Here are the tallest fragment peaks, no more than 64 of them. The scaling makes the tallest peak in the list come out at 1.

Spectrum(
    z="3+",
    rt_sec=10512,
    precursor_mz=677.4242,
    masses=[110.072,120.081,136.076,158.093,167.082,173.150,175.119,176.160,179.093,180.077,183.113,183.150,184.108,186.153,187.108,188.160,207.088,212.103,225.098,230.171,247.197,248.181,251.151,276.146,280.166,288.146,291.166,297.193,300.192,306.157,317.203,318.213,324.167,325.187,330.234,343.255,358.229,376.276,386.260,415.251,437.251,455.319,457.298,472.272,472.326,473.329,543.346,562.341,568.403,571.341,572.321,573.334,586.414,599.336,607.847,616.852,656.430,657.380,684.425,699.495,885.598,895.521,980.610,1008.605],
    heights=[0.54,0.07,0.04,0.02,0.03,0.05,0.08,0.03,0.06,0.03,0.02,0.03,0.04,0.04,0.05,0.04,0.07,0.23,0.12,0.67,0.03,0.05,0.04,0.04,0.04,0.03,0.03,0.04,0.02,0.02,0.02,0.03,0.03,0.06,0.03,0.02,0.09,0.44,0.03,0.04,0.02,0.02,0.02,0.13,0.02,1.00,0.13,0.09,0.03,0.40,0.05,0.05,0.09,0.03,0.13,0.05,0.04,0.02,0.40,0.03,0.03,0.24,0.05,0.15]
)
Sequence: [TMT6plex]-QGGVLPNIHSVLLPK[TMT6plex] - 99%
Mods: a TMT 6/10/11-plex tag on the N-terminus and a TMT 6/10/11-plex tag on K15; Error: +2.7 ppm; Matched intensity: 83%; Peptide ends: one end was not made by the enzyme
Interpreted peaks:
H immonium: 110.072
int(PN-CO): 184.108
int(SV): 187.108
int(HS-H2O): 207.088
int(PN): 212.103
int(HS): 225.098
intact tag: 230.171
int(IH): 251.151
int(SVL): 300.192
int(HSV-H2O): 306.157
int(HSV): 324.167
int(LPN): 325.187
a1: 330.234
b1: 358.229
y1: 376.276
b2: 415.251
int(IHSV): 437.251
y2-H2O: 455.319
b3: 472.272
y2: 473.329
a4: 543.346
y3-H2O: 568.403
b4: 571.341
b9^2+: 573.334
y3: 586.414
b10-H2O^2+: 607.847
b10^2+: 616.852
a5: 656.430
b11-H2O^2+: 657.380
b5: 684.425
y4: 699.495
y6: 885.598
b7: 895.521
a8: 980.610
b8: 1008.605

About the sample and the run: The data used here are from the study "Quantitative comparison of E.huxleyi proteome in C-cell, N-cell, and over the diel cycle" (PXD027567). Sampled organism(s): Emiliania huxleyi. Digestion was done with trypsin. Data were collected with HCD fragmentation on Q Exactive HF.